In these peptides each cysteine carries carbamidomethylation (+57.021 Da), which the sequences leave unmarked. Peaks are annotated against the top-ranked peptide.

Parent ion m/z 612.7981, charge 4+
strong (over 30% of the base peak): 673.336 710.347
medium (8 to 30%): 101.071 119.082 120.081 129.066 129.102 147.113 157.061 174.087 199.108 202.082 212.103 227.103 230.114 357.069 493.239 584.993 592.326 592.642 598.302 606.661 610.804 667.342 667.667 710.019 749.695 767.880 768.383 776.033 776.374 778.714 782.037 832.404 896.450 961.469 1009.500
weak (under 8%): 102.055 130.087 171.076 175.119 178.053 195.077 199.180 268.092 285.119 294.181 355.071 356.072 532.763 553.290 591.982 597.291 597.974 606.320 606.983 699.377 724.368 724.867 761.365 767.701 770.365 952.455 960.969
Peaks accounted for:
y1+: 147.113
y2+: 294.181
y9++: 553.290
y10++: 610.804
y11++: 667.342
y12++: 724.368
y13++: 767.880
y14++: 832.404
y15++: 896.450
y15+++: 597.974
y16++: 960.969
y17++: 1009.500
y17+++: 673.336
y20+++: 778.714
b2+: 202.082
y1-H2O+: 129.102
y1-NH3+: 130.087
y16-NH3++: 952.455
b3-H2O+: 285.119
a2+: 174.087
int. PE-CO: 199.108
int. TQ-H2O: 212.103
int. PE: 227.103
int. TQ: 230.114
immonium Q: 101.071
immonium E: 102.055
immonium F: 120.081
y12++ isotope: 724.867
y13++ isotope: 768.383
y16++ isotope: 961.469
Rank 1: NSTQPEKESNLDRLNEQGNFK
P(correct): 99%
Modifications: none; Molecular formula: C101H162N32O39; Calculated mass: 2447.1677 Da; Error: -1.8 ppm; Share of listed intensity explained: 58%; Bonds covered: 13 of 20; Source protein: E3 ubiquitin-protein ligase RBBP6 (RBBP6, Q7Z6E9); Position in protein: 1421-1441; Protein's organism: Homo sapiens; Precursor neutral mass: 2447.163 Da; Residues the ladder does not order: T3-Q4, R13-N19

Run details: The sample was taken from Homo sapiens. The sample: strain: HEK293T; medium: DMEM with 10% fetal calf serum and 2 mM glutamine; method: Q Exactive, HCD, label-free. Enzyme used for proteolysis: trypsin. Precursor fragmentation: HCD.